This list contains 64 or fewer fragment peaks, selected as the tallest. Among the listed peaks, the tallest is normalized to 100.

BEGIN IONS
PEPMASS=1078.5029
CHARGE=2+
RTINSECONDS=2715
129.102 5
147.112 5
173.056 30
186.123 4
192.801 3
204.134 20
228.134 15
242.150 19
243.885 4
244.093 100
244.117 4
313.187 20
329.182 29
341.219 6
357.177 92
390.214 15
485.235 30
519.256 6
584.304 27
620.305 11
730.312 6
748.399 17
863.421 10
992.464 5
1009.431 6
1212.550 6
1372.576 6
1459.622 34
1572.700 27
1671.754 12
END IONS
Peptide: [+43.0058]-EAIQVISC[+57.0215]GYEDKTEWGK
Chance of being right: 0.90
Modified residues: carbamylation on the N-terminus and carbamidomethylation on C8 | Precursor error: +1.0 ppm | Matched intensity: 97% | Cleavages seen: 16 of 17 | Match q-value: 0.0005 | Observed mass: 2154.991 Da
Fragment assignments: 129.102 = y(1)-18, 147.112 = y(1), 173.056 = b(1), 186.123 = y(2)-18, 204.134 = y(2), 228.134 = int QV, 242.150 = int IQ, 244.093 = b(2), 313.187 = int AIQ, 329.182 = a(3), 341.219 = int IQV, 357.177 = b(3), 390.214 = y(3), 485.235 = b(4), 519.256 = y(4), 584.304 = b(5), 620.305 = y(5), 730.312 = y(12)^2+, 748.399 = y(6), 863.421 = y(7), 992.464 = y(8), 1212.550 = y(10), 1372.576 = y(11), 1459.622 = y(12), 1572.700 = y(13), 1671.754 = y(14)

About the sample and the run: The analysed material came from Arabidopsis thaliana. Conditions of this sample: material: seedlings; genotype: expressing LTi6b-GFP; treatment: control bait LTi6b-GFP; time: 10 days old; extract: GFP-Trap immunoprecipitation, on-bead trypsin digest. Enzymatic digestion was performed using trypsin. Measured on Q Exactive (HCD).